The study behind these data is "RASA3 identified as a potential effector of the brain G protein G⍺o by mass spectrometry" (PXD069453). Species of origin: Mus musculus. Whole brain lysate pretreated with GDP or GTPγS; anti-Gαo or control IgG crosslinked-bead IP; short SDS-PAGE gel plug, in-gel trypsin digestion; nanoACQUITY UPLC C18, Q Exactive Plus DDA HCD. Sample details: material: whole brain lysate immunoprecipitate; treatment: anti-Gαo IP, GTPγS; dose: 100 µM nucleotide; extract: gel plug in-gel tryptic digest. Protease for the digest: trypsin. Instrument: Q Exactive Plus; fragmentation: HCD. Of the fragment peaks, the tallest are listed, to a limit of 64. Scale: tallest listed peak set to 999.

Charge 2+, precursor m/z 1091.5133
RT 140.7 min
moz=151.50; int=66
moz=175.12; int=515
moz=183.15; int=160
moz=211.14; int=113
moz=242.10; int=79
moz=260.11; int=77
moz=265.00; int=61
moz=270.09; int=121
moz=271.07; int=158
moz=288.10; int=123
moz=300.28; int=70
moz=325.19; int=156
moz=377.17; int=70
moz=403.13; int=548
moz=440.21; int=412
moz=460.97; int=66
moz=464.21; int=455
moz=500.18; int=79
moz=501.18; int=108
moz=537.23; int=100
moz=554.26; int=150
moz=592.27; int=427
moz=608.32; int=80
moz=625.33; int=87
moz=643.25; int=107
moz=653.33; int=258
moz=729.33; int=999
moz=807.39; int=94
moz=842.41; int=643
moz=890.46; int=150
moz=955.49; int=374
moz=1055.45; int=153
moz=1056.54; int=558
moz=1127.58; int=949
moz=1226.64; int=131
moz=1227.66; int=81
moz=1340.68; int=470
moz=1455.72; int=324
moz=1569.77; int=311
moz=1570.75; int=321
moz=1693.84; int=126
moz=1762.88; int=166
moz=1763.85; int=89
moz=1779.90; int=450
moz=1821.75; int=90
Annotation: 175.12 is y1 | 183.15 is PL-CO internal | 211.14 is PL internal | 260.11 is a2 | 270.09 is b2-H2O | 271.07 is b2-NH3 | 288.10 is b2 | 325.19 is PLN internal | 377.17 is y3 | 403.13 is b3 | 440.21 is DPLN internal | 464.21 is y4 | 500.18 is b4 | 554.26 is PLNDN internal | 592.27 is y5 | 729.33 is y6 | 842.41 is y7 | 890.46 is y16++ | 955.49 is y8 | 1055.45 is b9 | 1056.54 is y9 | 1127.58 is y10 | 1226.64 is y11 | 1340.68 is y12 | 1455.72 is y13 | 1569.77 is y14 | 1762.88 is y16-NH3 | 1779.90 is y16
Candidate: [+42.0106]-NMDPLNDNVATLLHQSSDR
Match confidence: leaning
Neutral mass: 2181.012 Da